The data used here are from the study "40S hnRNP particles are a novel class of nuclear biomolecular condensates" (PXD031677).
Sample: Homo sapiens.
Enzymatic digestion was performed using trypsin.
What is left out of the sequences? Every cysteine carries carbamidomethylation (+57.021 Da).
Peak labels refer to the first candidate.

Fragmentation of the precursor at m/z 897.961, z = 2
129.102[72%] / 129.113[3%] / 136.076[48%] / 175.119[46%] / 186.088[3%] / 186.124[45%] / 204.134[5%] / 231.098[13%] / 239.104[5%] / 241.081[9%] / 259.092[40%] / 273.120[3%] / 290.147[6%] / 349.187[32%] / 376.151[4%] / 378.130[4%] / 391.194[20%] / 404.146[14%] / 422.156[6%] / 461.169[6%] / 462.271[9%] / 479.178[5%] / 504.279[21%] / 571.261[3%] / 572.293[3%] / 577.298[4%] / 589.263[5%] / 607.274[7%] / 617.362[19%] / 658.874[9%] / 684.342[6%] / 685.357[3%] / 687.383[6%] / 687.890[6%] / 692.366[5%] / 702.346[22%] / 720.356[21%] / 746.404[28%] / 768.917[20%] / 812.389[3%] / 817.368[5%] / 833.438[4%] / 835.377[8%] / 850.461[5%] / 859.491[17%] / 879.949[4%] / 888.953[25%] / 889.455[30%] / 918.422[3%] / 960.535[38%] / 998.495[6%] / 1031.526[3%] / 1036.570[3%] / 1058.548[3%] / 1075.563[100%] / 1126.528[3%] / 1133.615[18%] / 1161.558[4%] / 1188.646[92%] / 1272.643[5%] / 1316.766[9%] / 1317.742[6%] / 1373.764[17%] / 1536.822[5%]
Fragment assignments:
| m/z | ion |
|---|---|
| 175.119 | y1 |
| 290.147 | y2 |
| 391.194 | y3 |
| 504.279 | y4 |
| 617.362 | y5 |
| 746.404 | y6 |
| 859.491 | y7 |
| 960.535 | y8 |
| 1075.563 | y9 |
| 1188.646 | y10 |
| 658.874 | y11^2 |
| 1373.764 | y12 |
| 687.383 | y12^2 |
| 1536.822 | y13 |
| 768.917 | y13^2 |
| 833.438 | y14^2 |
| 259.092 | b2 |
| 422.156 | b3 |
| 479.178 | b4 |
| 607.274 | b5 |
| 720.356 | b6 |
| 835.377 | b7 |
| 273.120 | y2-NH3 |
| 241.081 | b2-H2O |
| 404.146 | b3-H2O |
| 461.169 | b4-H2O |
| 589.263 | b5-H2O |
| 702.346 | b6-H2O |
| 817.368 | b7-H2O |
| 918.422 | b8-H2O |
| 231.098 | a2 |
| 692.366 | a6 |
| 888.953 | precursor-H2O^2 |
| 889.455 | precursor-NH3^2 |
| 186.124 | int(GK) |
| 349.187 | int(YGK) |
| 462.271 | int(YGKI) |
| 129.113 | immonium R |
| 136.076 | immonium Y |
| 687.890 | y12^2 isotope |
Best hit: EEYGKIDTIEIITDR 0.99
PTMs: none | Calculated mass: 1793.9047 Da | Intensity explained: 82% | Bonds covered: 14 of 14 | Protein's organism: Homo sapiens | Measured neutral mass: 1793.907 Da | Order not shown by the fragments: none